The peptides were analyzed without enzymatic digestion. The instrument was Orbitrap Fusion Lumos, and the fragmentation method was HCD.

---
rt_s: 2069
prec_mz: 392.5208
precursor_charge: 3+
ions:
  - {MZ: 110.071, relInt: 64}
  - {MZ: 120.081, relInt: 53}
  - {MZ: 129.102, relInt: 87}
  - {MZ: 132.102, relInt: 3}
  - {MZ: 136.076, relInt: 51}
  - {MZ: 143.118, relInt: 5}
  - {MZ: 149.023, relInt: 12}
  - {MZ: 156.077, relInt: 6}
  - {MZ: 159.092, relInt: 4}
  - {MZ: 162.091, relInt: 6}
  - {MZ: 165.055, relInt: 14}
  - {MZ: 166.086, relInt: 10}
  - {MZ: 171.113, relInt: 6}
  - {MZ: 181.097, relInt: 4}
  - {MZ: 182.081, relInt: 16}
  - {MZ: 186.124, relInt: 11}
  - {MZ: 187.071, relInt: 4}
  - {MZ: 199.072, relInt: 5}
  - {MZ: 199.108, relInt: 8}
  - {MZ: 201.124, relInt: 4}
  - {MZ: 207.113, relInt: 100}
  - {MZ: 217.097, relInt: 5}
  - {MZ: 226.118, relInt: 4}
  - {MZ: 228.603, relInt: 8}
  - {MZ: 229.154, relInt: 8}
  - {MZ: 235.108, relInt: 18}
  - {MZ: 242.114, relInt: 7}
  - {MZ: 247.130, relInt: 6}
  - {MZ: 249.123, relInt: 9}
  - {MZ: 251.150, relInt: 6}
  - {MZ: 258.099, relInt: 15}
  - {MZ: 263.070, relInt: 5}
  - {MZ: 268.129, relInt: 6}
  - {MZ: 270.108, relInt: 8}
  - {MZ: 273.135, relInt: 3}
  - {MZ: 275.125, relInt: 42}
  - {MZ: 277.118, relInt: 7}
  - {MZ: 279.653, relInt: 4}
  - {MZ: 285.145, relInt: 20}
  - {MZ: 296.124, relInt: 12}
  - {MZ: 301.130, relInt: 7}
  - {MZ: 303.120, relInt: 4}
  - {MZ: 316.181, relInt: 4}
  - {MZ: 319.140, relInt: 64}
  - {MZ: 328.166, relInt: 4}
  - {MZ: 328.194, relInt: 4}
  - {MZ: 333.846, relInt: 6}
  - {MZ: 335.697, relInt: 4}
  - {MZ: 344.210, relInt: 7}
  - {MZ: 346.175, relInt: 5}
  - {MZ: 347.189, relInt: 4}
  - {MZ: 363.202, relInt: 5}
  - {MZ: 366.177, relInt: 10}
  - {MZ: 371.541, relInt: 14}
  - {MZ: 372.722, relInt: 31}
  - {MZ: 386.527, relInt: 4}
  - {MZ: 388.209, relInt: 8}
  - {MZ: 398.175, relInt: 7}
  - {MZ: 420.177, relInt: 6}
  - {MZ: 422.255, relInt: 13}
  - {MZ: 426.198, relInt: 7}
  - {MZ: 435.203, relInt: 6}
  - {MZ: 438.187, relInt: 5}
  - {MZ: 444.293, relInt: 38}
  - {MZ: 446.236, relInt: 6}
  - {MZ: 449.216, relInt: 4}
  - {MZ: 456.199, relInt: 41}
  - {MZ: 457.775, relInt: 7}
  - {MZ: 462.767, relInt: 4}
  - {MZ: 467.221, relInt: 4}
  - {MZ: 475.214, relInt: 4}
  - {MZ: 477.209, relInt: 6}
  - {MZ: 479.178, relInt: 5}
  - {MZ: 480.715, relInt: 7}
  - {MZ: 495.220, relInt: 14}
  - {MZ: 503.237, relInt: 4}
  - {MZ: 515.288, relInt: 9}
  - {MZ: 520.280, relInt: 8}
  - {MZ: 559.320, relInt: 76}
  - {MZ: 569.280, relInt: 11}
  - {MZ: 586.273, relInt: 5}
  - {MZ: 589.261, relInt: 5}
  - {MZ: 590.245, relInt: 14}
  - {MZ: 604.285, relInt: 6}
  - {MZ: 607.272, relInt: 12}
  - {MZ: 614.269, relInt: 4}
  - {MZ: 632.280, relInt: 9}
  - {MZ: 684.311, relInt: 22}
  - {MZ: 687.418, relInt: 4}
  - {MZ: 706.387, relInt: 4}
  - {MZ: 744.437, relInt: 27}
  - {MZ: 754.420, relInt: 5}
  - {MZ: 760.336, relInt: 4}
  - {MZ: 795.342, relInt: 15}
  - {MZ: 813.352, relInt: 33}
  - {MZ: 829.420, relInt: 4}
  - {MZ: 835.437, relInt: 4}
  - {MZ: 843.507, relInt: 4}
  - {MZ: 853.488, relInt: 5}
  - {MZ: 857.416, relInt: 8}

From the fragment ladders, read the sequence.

The precursor's neutral mass is 1174.541 Da, given m/z 392.5208 and charge 3+.

y series from the C-terminal end, starting value H2O + H+ (19.018):
y1 182.081: +163.063 = Y
y2 319.140: +137.059 = H
y3 456.199: +137.059 = H
y4 569.280: +113.081 = L/I
y5 684.311: +115.031 = D
y6 813.352: +129.041 = E
Gap from the last y ion to MH+: 362.20 = a gap that this step does not resolve

Starting from a proton (1.007), the b series reads from the N-terminus:
b? 363.202: +362.195 = a gap that this step does not resolve
b? 607.272: +244.070 = possibly D + E, or M(+15.99) + P
b? 857.416: +250.144 = possibly H + L/I
The whole peptide (MH+ - H2O) lies 300.12 above the last b ion, matching possibly H + Y, or N + W

That gives <362.195>EDLHHY; these steps do not settle the rest. Each L may be isoleucine.

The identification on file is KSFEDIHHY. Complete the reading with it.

The gap of 362.195 is KSF, calculated 362.195.
Total: 1174.541 Da calculated, 1174.541 Da from the precursor.

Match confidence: very high, 99%
Annotated peaks: 110.071 = Imm-H, 120.081 = Imm-F, 136.076 = Imm-Y, 182.081 = y1, 199.108 = b2-NH3, 228.603 = y3++, 285.145 = y4++, 301.130 = y2-H2O, 319.140 = y2, 346.175 = b3-NH3, 363.202 = b3, 366.177 = DIH internal, 388.209 = IHH internal, 398.175 = y6-H2O++, 438.187 = y3-H2O, 456.199 = y3, 475.214 = b4-NH3, 479.178 = SFED internal, 480.715 = y7++, 495.220 = EDIH internal, 503.237 = DIHH internal, 569.280 = y4, 589.261 = b5-H2O, 590.245 = b5-NH3, 607.272 = b5, 684.311 = y5, 795.342 = y6-H2O, 813.352 = y6, 829.420 = a7, 857.416 = b7
Probably co-isolated: M(ox)DAVGKDGRVI, 3+, precursor 392.87. Ions: 132.102 = y1, 263.070 = b2, 444.293 = y4, 559.320 = y5, 687.418 = y6, 744.437 = y7, 843.507 = y8